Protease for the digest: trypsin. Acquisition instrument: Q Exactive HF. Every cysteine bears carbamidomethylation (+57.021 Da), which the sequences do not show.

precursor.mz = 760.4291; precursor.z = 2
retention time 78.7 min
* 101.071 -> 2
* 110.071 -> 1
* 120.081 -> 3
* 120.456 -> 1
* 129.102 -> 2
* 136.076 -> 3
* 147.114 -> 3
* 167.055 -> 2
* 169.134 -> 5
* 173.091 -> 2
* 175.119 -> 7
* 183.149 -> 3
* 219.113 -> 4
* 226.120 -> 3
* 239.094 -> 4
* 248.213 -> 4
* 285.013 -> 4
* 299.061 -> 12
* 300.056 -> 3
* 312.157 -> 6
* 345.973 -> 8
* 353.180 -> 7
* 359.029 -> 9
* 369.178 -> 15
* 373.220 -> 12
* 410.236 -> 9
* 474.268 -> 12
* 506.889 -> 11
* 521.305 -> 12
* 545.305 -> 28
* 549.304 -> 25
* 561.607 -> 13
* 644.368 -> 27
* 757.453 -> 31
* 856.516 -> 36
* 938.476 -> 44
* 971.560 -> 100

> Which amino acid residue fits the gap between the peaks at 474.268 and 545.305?
The residue mass of alanine (A) is 71.037, which matches the gap of 71.037.

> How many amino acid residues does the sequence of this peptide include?
15 residues.

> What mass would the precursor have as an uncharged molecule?
1518.844 Da, calculated as (m/z − 1.00728) × 2.

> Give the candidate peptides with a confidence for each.
[Gln->pyro-Glu]-QLAGPVDVLVATPTR (99%)

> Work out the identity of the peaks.
Imm-Q at 101.071; AT internal at 173.091; y1 at 175.119; AGP internal at 226.120; PVD internal at 312.157; b4 at 353.180; GPVD internal at 369.178; y3 at 373.220; y4 at 474.268; a6 at 521.305; y5 at 545.305; b6 at 549.304; y6 at 644.368; y7 at 757.453; y8 at 856.516; y9 at 971.560

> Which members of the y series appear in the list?
y1, y3, y4, y5, y6, y7, y8 and y9.

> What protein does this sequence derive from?
DEAD box RNA helicase (CHLRE_01g033832v5, A0A2K3E6X5), residues 209 to 223.